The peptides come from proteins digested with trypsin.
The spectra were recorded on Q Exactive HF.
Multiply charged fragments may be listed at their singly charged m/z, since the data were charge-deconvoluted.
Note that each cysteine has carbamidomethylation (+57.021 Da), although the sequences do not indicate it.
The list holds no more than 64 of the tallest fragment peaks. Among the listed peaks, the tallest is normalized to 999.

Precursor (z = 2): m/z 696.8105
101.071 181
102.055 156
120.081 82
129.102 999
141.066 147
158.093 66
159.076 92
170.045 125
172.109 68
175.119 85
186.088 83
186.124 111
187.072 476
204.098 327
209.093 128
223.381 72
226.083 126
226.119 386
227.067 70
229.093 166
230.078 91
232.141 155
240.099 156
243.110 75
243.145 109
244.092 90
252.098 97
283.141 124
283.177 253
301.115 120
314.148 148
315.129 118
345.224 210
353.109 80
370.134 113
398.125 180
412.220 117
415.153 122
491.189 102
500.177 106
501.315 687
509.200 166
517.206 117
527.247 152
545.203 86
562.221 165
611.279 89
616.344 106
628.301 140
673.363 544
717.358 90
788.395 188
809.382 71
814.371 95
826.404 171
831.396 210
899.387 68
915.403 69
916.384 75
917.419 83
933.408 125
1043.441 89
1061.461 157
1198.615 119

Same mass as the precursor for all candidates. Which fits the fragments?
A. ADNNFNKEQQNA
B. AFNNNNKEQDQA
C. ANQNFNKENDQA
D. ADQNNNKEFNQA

Select A (ADNNFNKEQQNA).

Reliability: high
Peak labels: imm(Q) 101.071, imm(E) 102.055, imm(F) 120.081, a2+ 159.076, y2-H2O+ 186.088, b2+ 187.072, y2+ 204.098, b3+ 301.115, y3-H2O+ 314.148, y3-NH3+ 315.129, b4+ 415.153, internal DNNF 491.189, b5-NH3+ 545.203, b5+ 562.221, y6+ 717.358, y7-NH3+ 814.371, y7+ 831.396, b8-H2O+ 915.403, b8-NH3+ 916.384, b8+ 933.408, b9+ 1061.461